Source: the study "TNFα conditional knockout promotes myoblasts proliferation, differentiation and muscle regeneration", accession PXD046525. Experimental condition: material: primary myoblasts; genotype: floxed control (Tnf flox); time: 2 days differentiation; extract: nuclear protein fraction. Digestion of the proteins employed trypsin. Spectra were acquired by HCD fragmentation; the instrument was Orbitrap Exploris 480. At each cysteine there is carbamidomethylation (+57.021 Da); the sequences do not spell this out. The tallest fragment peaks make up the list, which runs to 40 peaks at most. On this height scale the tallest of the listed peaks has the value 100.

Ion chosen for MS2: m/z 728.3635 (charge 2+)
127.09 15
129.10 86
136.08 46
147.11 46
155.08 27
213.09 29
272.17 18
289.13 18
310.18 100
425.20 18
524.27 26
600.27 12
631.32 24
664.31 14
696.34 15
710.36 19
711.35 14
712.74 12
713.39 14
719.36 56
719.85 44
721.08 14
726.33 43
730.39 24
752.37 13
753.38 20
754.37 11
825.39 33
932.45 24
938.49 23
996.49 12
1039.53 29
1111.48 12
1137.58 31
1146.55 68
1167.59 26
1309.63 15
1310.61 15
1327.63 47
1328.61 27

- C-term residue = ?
  K, lysine.

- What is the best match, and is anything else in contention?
  KCQTLVSDVDYK
Reliability: near certain, 99%

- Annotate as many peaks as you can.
  y1-H2O 129.10, Imm-Y 136.08, y1 147.11, b2 289.13, y2 310.18, y3 425.20, y4 524.27, b5 631.32, y11²⁺ 664.31, precursor-H2O²⁺ 719.36, precursor-NH3²⁺ 719.85, y6 726.33, b6 730.39, y7 825.39, b8 932.45, y8 938.49, y9 1039.53, b10 1146.55, y10 1167.59, b11 1309.63, y11 1327.63

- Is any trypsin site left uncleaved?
  1 found, after K1.

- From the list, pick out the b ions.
  b2, b5, b6, b8, b10 and b11.

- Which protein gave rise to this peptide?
  Nebulin (Neb, A0A571BF58), residues 3581 to 3592.